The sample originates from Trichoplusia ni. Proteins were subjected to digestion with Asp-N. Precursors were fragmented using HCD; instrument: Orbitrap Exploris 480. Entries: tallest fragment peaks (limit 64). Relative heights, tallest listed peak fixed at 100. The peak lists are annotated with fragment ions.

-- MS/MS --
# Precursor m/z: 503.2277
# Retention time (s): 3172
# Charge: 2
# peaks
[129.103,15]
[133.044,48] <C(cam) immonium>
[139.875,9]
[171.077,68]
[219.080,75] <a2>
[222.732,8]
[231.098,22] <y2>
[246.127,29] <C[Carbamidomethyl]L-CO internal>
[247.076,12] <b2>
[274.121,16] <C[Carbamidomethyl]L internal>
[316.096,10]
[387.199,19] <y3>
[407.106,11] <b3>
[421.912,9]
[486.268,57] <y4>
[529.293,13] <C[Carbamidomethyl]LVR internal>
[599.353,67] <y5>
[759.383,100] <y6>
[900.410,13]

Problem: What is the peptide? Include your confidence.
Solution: DMC[Carbamidomethyl]LVRPD
ID confidence: 0.99